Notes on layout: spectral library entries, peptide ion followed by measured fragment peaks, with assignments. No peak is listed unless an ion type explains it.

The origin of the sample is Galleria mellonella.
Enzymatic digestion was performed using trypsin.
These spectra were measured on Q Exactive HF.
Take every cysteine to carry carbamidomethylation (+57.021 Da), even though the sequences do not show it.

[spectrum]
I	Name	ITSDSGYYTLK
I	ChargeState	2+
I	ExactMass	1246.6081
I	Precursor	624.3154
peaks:
{215.14, 44.7} (b2), {260.20, 18.6} (y2), {361.25, 20.0} (y3), {524.31, 20.5} (y4), {687.38, 14.9} (y5), {744.39, 25.8} (y6),
{831.43, 49.7} (y7), {946.45, 41.9} (y8), {1033.49, 100.0} (y9), {1134.54, 48.0} (y10)
Reliability: 0.99

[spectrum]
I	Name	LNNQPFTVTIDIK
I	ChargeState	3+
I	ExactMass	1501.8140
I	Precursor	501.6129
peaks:
{201.12, 35.1} (internal-TV), {215.14, 19.6} (internal-TI), {228.14, 31.8} (b2), {243.11, 22.4} (internal-NQ), {260.20, 85.9} (y2), {330.17, 76.5} (internal-TID),
{342.18, 17.1} (b3), {357.15, 19.0} (internal-NNQ), {375.22, 47.9} (y3), {429.24, 21.3} (internal-VTID), {453.21, 23.3} (b4-NH3), {470.24, 63.5} (b4),
{488.31, 32.4} (y4), {567.29, 27.9} (b5), {589.36, 100.0} (y5), {688.43, 42.5} (y6), {789.47, 52.8} (y7), {1015.58, 21.9} (y9-H2O)
Reliability: 0.99

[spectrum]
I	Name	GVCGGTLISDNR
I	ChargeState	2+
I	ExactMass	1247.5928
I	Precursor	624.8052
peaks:
{203.07, 10.5} (internal-SD), {218.06, 13.1} (internal-CG), {272.14, 14.4} (y2-NH3), {275.08, 17.9} (internal-CGG), {289.16, 98.4} (y2), {376.13, 12.1} (internal-CGGT),
{404.19, 11.5} (y3), {491.22, 71.7} (y4), {537.76, 15.0} (y10-H2O++), {604.31, 78.3} (y5), {627.30, 9.3} (b7-H2O), {717.39, 48.3} (y6),
{818.44, 28.6} (y7), {875.46, 45.4} (y8), {932.48, 100.0} (y9), {1074.49, 10.3} (b11), {1092.52, 41.9} (y10)
Reliability: 0.99

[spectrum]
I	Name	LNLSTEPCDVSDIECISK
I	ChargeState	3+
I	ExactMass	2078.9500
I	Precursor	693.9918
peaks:
{200.14, 11.5} (a2), {201.12, 12.0} (internal-LS), {211.11, 11.6} (b2-NH3), {228.13, 66.7} (b2), {230.10, 13.0} (internal-PC-CO), {234.15, 29.1} (y2),
{258.09, 19.4} (internal-PC), {276.07, 13.3} (internal-CD), {290.08, 9.0} (internal-EC), {341.22, 15.9} (b3), {347.23, 12.1} (y3), {373.12, 84.3} (internal-PCD),
{403.17, 11.4} (internal-IEC), {472.19, 19.3} (internal-PCDV), {507.26, 34.9} (y4), {511.29, 6.8} (b5-H2O), {559.22, 7.6} (internal-PCDVS), {636.30, 44.4} (y5),
{640.33, 17.8} (b6-H2O), {641.32, 15.7} (b6-NH3), {658.34, 23.4} (b6), {674.24, 15.9} (internal-PCDVSD), {711.82, 14.4} (y12++), {712.32, 14.4} (y12++ 13C),
{749.39, 35.1} (y6), {864.41, 35.4} (y7), {951.45, 100.0} (y8), {1030.45, 10.5} (b9), {1050.52, 14.3} (y9), {1165.54, 18.8} (y10)
Reliability: 0.99

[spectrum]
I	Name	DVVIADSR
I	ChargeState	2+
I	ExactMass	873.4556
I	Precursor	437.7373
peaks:
{203.07, 1.4} (internal-DS), {213.16, 5.2} (internal-VI), {215.10, 46.1} (b2), {244.14, 2.2} (y2-H2O), {245.12, 7.1} (y2-NH3), {262.15, 100.0} (y2),
{314.17, 9.4} (b3), {360.15, 3.8} (y3-NH3), {377.18, 8.5} (y3), {399.22, 1.3} (internal-VIAD), {431.19, 4.6} (y4-NH3), {448.22, 38.8} (y4),
{543.29, 1.7} (y5-H2O), {544.28, 3.2} (y5-NH3), {561.30, 57.5} (y5), {643.35, 1.9} (y6-NH3), {660.37, 54.8} (y6)
Reliability: 0.99